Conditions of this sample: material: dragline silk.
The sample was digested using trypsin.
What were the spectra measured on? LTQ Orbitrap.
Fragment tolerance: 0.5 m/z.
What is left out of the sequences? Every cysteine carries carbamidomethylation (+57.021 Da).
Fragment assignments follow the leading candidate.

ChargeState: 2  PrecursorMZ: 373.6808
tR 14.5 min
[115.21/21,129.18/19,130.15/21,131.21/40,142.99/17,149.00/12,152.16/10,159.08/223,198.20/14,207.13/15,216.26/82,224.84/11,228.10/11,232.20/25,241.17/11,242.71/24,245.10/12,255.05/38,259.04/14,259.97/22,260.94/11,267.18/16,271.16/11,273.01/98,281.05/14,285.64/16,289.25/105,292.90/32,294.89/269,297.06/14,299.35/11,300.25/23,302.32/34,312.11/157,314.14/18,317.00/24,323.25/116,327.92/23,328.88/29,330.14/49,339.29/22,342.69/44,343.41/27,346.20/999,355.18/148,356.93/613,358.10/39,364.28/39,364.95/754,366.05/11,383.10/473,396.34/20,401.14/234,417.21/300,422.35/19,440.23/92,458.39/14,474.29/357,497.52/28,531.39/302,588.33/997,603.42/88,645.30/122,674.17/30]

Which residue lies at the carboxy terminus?
R (arginine).

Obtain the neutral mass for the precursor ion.
Applying (m/z − 1.00728) × 2 yields 745.347 Da.

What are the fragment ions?
232.20 -> y2 +GR, 289.25 -> y3 +G, 417.21 -> y4 +Q, 474.29 -> y5 +G, 273.01 -> b3 +QGS, 330.14 -> b4 +G, 255.05 -> b3-H2O, 312.11 -> b4-H2O, 440.23 -> b5-H2O, 364.95 -> prec-H2O^2+

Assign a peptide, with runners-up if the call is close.
QGSGQGGR
Estimated confidence: 0.95